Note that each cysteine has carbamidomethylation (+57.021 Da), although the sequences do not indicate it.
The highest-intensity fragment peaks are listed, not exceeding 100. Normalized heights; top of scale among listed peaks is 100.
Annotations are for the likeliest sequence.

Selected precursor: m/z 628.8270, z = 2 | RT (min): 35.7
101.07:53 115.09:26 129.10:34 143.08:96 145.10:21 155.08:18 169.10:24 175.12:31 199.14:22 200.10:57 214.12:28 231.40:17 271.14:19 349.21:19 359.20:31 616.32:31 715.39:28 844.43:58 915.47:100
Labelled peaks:
y8	915.47
b2	143.08
y7	844.43
internal AQ	200.10
imm(Q)	101.07
y5	616.32
y1	175.12
y3	359.20
y6	715.39
b3	214.12
a2	115.09
internal AAQ	271.14
Top candidate: AAAQAEVAWSPR (0.90)
Modifications: none
Theoretical neutral mass: 1255.6309 Da
Intensity explained: 78%
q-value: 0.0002
Measured neutral mass: 1255.639 Da

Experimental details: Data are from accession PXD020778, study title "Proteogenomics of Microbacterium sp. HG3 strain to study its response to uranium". Sample source (organism): Microbacterium sp. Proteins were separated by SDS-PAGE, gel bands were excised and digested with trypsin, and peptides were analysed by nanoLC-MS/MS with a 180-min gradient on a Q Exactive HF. Sample details: strain: HG3. Peptides were produced with trypsin as the protease. The instrument used was Q Exactive HF.